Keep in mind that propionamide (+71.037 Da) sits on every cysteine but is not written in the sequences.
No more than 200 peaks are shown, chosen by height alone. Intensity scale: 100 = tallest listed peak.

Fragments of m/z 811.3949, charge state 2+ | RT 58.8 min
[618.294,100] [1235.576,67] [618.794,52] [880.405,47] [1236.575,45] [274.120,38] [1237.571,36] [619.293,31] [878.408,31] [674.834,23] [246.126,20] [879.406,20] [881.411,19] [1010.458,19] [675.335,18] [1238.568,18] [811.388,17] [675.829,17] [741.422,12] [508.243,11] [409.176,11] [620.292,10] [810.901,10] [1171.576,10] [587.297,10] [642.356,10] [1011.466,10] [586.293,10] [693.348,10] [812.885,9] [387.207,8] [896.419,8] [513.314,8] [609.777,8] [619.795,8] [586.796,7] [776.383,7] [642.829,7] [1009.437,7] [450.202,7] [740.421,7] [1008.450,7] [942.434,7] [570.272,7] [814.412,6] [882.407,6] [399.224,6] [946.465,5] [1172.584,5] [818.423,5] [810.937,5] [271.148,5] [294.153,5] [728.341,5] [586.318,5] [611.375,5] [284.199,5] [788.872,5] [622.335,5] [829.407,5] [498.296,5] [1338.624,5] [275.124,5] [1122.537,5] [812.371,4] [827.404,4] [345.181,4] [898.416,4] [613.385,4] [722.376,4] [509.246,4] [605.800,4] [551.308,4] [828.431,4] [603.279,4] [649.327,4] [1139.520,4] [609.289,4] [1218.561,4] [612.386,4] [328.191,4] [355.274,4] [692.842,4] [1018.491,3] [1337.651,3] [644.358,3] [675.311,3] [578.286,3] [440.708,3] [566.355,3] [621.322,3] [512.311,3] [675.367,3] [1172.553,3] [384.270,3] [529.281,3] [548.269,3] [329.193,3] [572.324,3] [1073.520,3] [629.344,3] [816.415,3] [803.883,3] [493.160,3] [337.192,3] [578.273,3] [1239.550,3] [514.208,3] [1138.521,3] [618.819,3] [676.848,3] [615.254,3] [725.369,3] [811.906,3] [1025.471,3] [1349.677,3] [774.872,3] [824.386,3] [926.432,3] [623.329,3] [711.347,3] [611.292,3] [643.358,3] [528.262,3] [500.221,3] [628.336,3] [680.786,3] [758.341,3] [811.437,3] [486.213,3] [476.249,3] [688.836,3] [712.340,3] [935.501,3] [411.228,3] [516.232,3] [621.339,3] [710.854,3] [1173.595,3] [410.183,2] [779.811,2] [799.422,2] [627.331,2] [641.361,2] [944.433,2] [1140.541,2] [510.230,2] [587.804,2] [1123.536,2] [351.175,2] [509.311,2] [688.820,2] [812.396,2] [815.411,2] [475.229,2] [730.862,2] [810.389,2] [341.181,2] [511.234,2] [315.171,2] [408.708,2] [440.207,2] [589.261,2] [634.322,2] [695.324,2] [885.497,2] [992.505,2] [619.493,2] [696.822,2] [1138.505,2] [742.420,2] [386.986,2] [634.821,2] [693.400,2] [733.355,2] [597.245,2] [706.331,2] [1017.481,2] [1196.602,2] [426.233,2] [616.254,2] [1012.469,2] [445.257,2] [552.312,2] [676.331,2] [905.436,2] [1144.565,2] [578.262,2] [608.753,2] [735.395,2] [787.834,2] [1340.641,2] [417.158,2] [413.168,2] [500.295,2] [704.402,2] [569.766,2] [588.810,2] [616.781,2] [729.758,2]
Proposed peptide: SWLPQNCTLVDM[Oxidation]K
Probability: 0.99
Other candidates: n/a
Modifications: oxidation on M12 | Formula: C70H112N18O22S2 | Calculated monoisotopic mass: 1620.7640 Da | Error: +6.9 ppm | Matched intensity: 54% | Backbone bonds with an ion: 10 of 12 | Protein match: Bifunctional phosphoribosylaminoimidazole carboxylase/phosphoribosylaminoimidazole succinocarboxamide synthetase (PAICS, P22234) | Position in protein: 179-191 | Taxon: Homo sapiens | Observed mass: 1620.775 Da
Annotation: y2 = 294.153, y3 = 409.176, y4 = 508.243, y5 = 621.322, y6 = 722.376, y7 = 896.419, y8 = 1010.458, y9 = 1138.521, y9^2+ = 569.766, y10 = 1235.576, y10^2+ = 618.294, y11^2+ = 674.834, b2 = 274.120, b3 = 387.207, y7-H2O = 878.408, y7-NH3^2+ = 440.207, y8-CH4SO = 946.465, y10-CH4SO = 1171.576, y10-NH3 = 1218.561, y10-CH4SO^2+ = 586.293, y10-H2O^2+ = 609.289, y10-NH3^2+ = 609.777, a2 = 246.126, precursor^2+ = 811.388, internal QNC = 417.158, internal PQNC = 514.208, internal PQNCT = 615.254, internal PQNCTL = 728.341, b2 13C = 275.124, y3 13C = 410.183, y4 13C = 509.246, y10-CH4SO^2+ 13C = 586.796, y10-CH4SO^2+ 13C2 = 587.297, y10-CH4SO^2+ 13C3 = 587.804, internal PQNCT 13C = 616.254, y10^2+ 13C = 618.794, y10^2+ 13C2 = 619.293, y10^2+ 13C3 = 619.795, y11^2+ 13C = 675.335, y7-H2O 13C = 879.406, y8 13C = 1011.466, y8 13C2 = 1012.469, y9 13C = 1139.520, y10-CH4SO 13C = 1172.584, y10-CH4SO 13C2 = 1173.595, y10 13C = 1236.575, y10 13C2 = 1237.571, y10 13C3 = 1238.568

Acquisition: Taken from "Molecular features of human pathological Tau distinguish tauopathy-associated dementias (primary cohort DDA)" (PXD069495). The sample material stems from Homo sapiens. Experimental condition: material: cerebral cortex; clinical group: Alzheimer disease; extract: sarkosyl-insoluble fraction. Protease used: trypsin. MS/MS acquired on timsTOF Pro.